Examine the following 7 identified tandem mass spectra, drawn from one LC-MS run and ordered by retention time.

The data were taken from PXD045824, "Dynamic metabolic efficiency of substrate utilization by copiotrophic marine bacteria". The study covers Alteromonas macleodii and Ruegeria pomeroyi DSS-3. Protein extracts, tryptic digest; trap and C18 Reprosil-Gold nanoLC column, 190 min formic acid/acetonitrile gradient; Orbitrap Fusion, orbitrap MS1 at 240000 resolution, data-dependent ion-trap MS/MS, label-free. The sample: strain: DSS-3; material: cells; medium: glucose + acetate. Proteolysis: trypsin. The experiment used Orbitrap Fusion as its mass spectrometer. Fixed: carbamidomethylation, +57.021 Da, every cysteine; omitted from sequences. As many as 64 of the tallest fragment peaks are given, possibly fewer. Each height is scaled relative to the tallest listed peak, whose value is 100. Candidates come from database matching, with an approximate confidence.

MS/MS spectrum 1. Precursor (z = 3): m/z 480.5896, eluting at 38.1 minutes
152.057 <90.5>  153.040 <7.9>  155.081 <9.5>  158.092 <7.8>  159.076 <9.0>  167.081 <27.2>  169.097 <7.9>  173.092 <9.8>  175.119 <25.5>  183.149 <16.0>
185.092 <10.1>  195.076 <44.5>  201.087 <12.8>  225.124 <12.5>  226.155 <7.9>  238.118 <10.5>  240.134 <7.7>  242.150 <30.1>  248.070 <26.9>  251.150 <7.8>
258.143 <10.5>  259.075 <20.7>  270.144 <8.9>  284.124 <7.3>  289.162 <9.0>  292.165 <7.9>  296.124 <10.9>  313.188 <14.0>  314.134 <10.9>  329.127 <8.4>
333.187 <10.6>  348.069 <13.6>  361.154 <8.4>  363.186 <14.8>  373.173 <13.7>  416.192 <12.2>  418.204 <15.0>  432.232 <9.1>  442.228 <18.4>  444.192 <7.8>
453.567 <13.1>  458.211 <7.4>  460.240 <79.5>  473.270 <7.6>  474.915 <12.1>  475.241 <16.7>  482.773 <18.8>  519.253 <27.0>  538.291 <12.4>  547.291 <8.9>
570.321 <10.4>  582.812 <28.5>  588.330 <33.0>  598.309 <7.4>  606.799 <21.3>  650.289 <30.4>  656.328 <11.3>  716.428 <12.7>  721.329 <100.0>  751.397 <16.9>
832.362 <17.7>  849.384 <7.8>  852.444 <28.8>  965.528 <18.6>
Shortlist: {"KVSCLTYKPSEK": "confident, 99%"}
Theoretical neutral mass: 1438.7490 Da
Protein match: Acetolactate synthase (ilvB, Q3V7J4)
Order taken from the database: S3-C4, L5-T6, E11-K12
Assigned peaks: y3-H2O^2 at 173.092 | b4^2 at 238.118 | y2-H2O at 258.143 | int(PSE-H2O) at 296.124 | int(KPS) at 313.188 | int(PSE) at 314.134 | int(SCL) at 361.154 | y3 at 363.186 | b7-NH3^2 at 418.204 | y4-H2O at 442.228 | b4-NH3 at 458.211 | y4 at 460.240 | precursor-NH3^3 at 474.915 | b4 at 475.241 | y5-H2O at 570.321 | b10^2 at 582.812 | y5 at 588.330 | y10^2 at 606.799 | y11^2 at 656.328 | y6 at 751.397 | b7 at 852.444 | y8 at 965.528

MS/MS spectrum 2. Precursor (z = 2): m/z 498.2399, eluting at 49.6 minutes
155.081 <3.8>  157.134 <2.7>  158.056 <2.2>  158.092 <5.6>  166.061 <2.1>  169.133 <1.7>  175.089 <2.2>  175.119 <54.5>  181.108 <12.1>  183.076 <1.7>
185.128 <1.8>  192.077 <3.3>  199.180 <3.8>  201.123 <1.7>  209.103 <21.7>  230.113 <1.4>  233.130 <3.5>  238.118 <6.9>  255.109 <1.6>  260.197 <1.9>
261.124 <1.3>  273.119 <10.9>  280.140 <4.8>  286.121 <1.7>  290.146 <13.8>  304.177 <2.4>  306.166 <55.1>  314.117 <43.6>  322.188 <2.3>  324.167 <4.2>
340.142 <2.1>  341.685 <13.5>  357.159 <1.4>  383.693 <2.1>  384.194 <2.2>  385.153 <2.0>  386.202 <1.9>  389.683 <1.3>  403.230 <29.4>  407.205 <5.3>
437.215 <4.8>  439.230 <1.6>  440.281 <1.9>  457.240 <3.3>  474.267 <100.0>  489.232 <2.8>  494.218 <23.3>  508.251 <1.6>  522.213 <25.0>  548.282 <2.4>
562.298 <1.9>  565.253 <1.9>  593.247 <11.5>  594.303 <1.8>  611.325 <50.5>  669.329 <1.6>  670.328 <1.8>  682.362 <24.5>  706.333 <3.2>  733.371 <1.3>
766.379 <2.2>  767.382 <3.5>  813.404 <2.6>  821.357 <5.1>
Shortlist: {"[-17.0265]-QAMAHAIDR": "confident, 99%"}
Theoretical neutral mass: 994.4654 Da
Protein match: Peptide/opine/nickel uptake family ABC transporter, periplasmic substrate-binding protein (SPO0101, Q5LWP6)
Order taken from the database: Q1-A2
Assigned peaks: a2 at 155.081 | int(AI-CO) at 157.134 | y1-NH3 at 158.092 | y1 at 175.119 | int(AH-CO) at 181.108 | b2 at 183.076 | int(AI) at 185.128 | int(AH) at 209.103 | y2-NH3 at 273.119 | int(AHA) at 280.140 | a3 at 286.121 | y2 at 290.146 | y5^2 at 306.166 | b3 at 314.117 | int(HAI) at 322.188 | int(MAH) at 340.142 | y6^2 at 341.685 | a4 at 357.159 | b4 at 385.153 | y3-NH3 at 386.202 | y3 at 403.230 | y7^2 at 407.205 | int(HAID) at 437.215 | y4-NH3 at 457.240 | y4 at 474.267 | precursor-H2O^2 at 489.232 | a5 at 494.218 | b5 at 522.213 | a6 at 565.253 | b6 at 593.247 | y5-NH3 at 594.303 | y5 at 611.325 | y6 at 682.362 | b7 at 706.333 | y7 at 813.404 | b8 at 821.357

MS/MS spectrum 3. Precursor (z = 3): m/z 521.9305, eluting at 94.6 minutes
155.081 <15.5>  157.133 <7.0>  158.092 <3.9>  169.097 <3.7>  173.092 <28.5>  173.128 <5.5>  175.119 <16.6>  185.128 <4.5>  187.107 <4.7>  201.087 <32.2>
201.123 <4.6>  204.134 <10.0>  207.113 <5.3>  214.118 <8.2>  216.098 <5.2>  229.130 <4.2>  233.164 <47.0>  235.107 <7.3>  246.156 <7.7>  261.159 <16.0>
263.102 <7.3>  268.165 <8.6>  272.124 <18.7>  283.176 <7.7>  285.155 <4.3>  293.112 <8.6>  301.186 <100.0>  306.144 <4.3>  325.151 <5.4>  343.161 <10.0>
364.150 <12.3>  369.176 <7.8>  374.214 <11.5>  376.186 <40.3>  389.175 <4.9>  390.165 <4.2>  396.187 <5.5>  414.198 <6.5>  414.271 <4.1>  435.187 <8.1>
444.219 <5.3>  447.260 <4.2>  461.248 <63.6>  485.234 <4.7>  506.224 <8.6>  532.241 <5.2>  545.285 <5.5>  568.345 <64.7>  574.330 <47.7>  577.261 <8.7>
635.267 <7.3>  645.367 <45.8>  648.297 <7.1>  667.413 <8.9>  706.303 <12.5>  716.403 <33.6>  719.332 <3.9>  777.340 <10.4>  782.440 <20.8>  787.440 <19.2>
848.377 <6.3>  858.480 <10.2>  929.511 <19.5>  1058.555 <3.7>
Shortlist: {"AEAAYEAAAAALSQAR": "confident, 99%"}
Theoretical neutral mass: 1562.7689 Da
Protein match: DNA repair protein RecN (recN, Q5LU51)
Order taken from the database: A1-E2
Assigned peaks: int(AL-CO) at 157.133 | y1-NH3 at 158.092 | a2 at 173.092 | int(LS-CO) at 173.128 | y1 at 175.119 | int(AL) at 185.128 | b2 at 201.087 | int(LS) at 201.123 | int(AY-CO) at 207.113 | int(AAA) at 214.118 | int(SQ) at 216.098 | y2-NH3 at 229.130 | int(AY) at 235.107 | y2 at 246.156 | b3 at 272.124 | int(AAAA) at 285.155 | int(YE) at 293.112 | int(AAY) at 306.144 | b4-H2O at 325.151 | b4 at 343.161 | int(AYE) at 364.150 | y3 at 374.214 | int(EAAY) at 435.187 | y4-NH3 at 444.219 | y4 at 461.248 | b5 at 506.224 | y5 at 574.330 | b6 at 635.267 | y6 at 645.367 | b7 at 706.303 | y7 at 716.403 | b8 at 777.340 | y8 at 787.440 | b9 at 848.377 | y9 at 858.480 | y10 at 929.511 | y11 at 1058.555

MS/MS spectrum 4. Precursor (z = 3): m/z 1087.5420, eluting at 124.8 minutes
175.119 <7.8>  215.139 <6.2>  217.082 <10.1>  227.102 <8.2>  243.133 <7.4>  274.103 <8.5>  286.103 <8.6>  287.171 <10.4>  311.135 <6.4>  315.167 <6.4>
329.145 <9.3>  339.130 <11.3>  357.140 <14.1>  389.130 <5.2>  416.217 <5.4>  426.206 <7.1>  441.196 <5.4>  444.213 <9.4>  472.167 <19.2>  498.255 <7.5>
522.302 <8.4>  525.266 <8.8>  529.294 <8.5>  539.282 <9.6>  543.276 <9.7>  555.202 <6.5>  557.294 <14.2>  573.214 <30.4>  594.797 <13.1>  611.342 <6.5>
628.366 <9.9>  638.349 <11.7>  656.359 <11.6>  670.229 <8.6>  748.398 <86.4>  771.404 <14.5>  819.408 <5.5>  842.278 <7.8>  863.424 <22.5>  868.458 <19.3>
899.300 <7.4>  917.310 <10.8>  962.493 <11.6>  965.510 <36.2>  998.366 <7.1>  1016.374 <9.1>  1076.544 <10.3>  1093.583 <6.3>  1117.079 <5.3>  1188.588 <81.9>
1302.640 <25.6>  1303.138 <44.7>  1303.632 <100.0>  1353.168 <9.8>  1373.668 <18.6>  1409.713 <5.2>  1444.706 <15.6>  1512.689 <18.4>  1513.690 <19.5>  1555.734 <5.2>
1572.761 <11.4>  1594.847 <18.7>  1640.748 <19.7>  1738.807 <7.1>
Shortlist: {"GSGIELVPCDNLVDRIWQDQPPPPMEAVK": "fairly confident, 90%"}
Theoretical neutral mass: 3259.6006 Da
Protein match: Metallopeptidase, family M24 (SPO2857, Q5LPJ1)
Order taken from the database: G1-I4, P8-D10, N11-D19, P23-K29
Assigned peaks: a4 at 287.171 | b4 at 315.167 | a5 at 416.217 | b5-H2O at 426.206 | b5 at 444.213 | b6-H2O at 539.282 | b6 at 557.294 | a7 at 628.366 | b7-H2O at 638.349 | b7 at 656.359 | y7 at 771.404 | y8 at 868.458 | y9 at 965.510 | y10-NH3 at 1076.544 | y10 at 1093.583 | y19^2 at 1117.079 | b21-NH3^2 at 1188.588 | y22^2 at 1303.138 | y22^2+i at 1303.632

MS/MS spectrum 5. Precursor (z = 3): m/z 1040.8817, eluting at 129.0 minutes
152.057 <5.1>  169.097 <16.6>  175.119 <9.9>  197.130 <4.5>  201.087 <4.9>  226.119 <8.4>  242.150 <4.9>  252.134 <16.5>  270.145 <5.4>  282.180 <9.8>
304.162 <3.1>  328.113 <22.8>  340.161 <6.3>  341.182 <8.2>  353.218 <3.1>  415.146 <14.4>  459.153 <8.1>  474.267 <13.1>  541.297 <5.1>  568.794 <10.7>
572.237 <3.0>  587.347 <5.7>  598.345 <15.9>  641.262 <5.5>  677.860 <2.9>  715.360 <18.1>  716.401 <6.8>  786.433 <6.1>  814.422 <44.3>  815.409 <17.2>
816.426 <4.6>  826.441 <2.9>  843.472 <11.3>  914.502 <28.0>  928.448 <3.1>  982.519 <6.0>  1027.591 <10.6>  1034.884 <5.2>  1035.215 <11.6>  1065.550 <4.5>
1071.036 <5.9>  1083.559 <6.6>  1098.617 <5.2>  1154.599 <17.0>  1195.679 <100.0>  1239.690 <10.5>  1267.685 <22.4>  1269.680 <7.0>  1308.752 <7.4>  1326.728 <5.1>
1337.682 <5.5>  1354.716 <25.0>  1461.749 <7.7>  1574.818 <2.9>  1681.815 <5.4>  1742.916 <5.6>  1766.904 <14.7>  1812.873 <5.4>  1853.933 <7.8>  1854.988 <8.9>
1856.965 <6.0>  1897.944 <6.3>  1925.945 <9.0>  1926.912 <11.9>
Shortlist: {"RLNMAEVPATAISPDDMLPAIAQGAIGIER": "confident, 99%"}
Theoretical neutral mass: 3119.6107 Da
Protein match: Porphobilinogen deaminase (hemC, Q5LMB4)
Order taken from the database: R1-E6, P8-A9, P14-D16, Q23-A25, G27-I28
Assigned peaks: int(PA) at 169.097 | y1 at 175.119 | int(VP) at 197.130 | int(AE) at 201.087 | int(GAI) at 242.150 | int(PAT-H2O) at 252.134 | int(PAT) at 270.145 | int(LPA) at 282.180 | y2 at 304.162 | int(PDD) at 328.113 | int(PATA) at 341.182 | int(PAIA) at 353.218 | int(SPDD) at 415.146 | int(PDDM) at 459.153 | y4 at 474.267 | y11-NH3^2 at 541.297 | b11-H2O^2 at 568.794 | int(PDDML) at 572.237 | y5 at 587.347 | y12^2 at 598.345 | b13^2 at 677.860 | b6 at 715.360 | a7 at 786.433 | b7 at 814.422 | y8-NH3 at 826.441 | y8 at 843.472 | y9 at 914.502 | b9 at 982.519 | y10 at 1027.591 | precursor-H2O^3 at 1034.884 | precursor-NH3^3 at 1035.215 | b10-H2O at 1065.550 | b10 at 1083.559 | y11 at 1098.617 | b11 at 1154.599 | y12 at 1195.679 | a12 at 1239.690 | b12 at 1267.685 | y13 at 1308.752 | b13-NH3 at 1337.682 | b13 at 1354.716 | b16 at 1681.815 | y17 at 1766.904 | b17 at 1812.873 | y18 at 1853.933 | a18 at 1897.944 | b18 at 1925.945

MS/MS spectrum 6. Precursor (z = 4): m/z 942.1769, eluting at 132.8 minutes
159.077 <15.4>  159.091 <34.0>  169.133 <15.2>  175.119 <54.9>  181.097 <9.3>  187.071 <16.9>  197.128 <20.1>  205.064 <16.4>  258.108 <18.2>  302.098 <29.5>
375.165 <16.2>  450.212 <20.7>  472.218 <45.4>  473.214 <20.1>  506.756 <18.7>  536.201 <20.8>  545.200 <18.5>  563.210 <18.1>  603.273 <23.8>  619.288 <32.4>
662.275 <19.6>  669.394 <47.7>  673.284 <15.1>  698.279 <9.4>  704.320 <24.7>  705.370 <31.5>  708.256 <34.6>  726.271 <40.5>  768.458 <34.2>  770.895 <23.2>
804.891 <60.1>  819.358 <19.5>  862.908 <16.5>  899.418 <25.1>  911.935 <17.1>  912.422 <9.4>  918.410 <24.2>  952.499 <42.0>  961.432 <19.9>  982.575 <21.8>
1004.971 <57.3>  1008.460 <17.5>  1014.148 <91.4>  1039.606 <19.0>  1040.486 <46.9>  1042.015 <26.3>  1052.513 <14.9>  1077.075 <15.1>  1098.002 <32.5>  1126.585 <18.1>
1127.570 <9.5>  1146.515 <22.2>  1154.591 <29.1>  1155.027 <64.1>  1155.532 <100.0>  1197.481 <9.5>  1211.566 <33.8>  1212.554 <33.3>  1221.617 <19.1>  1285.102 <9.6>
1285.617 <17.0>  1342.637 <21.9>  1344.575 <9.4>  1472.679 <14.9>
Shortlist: {"M[+15.9949]GTEGAYPPYNFINDAGEVDGFERELGDELCKR": "fairly confident, 90%"}
Theoretical neutral mass: 3764.6723 Da
Protein match: His/Glu/Gln/Arg/opine family ABC transporter, periplasmic His/Glu/Gln/Arg/opine family-binding protein (SPO1306, Q5LTV6)
Order taken from the database: M1-G2, T3-A6, P8-N11, G17-E18, V19-D20, G21-D28, E29-K32
Assigned peaks: y1 at 175.119 | b2 at 205.064 | int(EGA) at 258.108 | int(GDE) at 302.098 | int(PYN) at 375.165 | int(PPYN) at 472.218 | b6-H2O at 545.200 | b6 at 563.210 | int(PPYNF) at 619.288 | b7-CH4SO at 662.275 | a7 at 698.279 | y5 at 705.370 | b7-H2O at 708.256 | b7 at 726.271 | y13^2 at 804.891 | y15^2 at 911.935 | y17^2 at 1004.971 | y26^3 at 1014.148 | y18^2 at 1040.486 | y19^2 at 1098.002 | y20-NH3^2 at 1146.515 | y20^2 at 1155.027 | y20^2+i at 1155.532 | b11 at 1197.481 | y21^2 at 1211.566 | y22^2 at 1285.102

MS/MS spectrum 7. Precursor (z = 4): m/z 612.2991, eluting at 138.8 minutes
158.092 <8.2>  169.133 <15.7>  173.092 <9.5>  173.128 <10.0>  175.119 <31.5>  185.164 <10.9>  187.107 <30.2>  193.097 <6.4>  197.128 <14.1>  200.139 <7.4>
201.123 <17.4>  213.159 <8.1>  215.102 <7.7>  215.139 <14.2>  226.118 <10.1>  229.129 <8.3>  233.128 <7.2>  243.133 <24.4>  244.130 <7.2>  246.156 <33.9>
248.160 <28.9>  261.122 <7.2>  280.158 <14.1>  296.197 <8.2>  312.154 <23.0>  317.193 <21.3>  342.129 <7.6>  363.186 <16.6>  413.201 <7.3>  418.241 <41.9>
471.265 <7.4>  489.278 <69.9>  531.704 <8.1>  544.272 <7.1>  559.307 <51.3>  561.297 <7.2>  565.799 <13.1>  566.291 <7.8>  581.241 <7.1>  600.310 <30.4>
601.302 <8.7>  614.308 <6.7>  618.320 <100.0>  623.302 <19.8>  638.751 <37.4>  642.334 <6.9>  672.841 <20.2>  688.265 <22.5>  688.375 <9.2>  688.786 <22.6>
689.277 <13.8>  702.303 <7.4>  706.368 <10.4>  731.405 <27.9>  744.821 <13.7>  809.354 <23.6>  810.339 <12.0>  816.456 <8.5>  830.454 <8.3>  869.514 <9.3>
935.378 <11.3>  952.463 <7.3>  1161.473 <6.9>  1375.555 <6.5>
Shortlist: {"AKTQDFTAIMKDMMGAFPVDTK": "fairly confident, 90%"}
Theoretical neutral mass: 2445.1742 Da
Protein match: Phasin, PhaP (phaP, Q5LTW7)
Order taken from the database: A1-K2, T3-D5, F6-K11, D12-A16, P18-V19, T21-K22
Assigned peaks: y3-H2O^2 at 173.092 | b2 at 200.139 | y2 at 248.160 | y5^2 at 280.158 | int(PVD) at 312.154 | y3 at 363.186 | int(PVDT) at 413.201 | b5 at 544.272 | y5 at 559.307 | b11^2 at 618.320 | y6 at 706.368